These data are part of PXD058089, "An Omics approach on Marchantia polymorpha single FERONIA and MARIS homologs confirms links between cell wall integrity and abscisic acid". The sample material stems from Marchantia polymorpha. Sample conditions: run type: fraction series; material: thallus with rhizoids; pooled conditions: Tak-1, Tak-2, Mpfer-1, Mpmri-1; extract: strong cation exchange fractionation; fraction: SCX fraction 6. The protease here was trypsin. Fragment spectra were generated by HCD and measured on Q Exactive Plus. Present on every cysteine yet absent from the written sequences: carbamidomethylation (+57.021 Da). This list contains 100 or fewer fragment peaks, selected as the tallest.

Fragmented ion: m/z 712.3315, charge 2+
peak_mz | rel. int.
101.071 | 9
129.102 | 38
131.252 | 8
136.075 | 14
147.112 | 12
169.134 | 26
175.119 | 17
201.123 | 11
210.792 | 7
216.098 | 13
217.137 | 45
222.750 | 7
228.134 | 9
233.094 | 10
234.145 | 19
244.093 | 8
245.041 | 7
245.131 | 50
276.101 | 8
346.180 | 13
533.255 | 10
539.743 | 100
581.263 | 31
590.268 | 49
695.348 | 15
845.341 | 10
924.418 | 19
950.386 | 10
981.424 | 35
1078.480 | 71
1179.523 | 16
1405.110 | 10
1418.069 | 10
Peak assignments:
147.112: y1 +K
234.145: y2 +S
533.255: y5 +PSD
981.424: y11
1078.480: y12 +P
539.743: y12++
1179.523: y13 +T
245.131: b2 +IM
346.180: b3 +T
129.102: y1-H2O
581.263: y13-H2O++
217.137: a2
233.094: int. MT
136.075: imm Y
Peptide: IMTPGGGGYGPSDSK (confidence 0.99)
Modifications: none | Monoisotopic mass: 1422.6449 Da | Error: +2.5 ppm | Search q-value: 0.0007 | Neutral mass: 1422.648 Da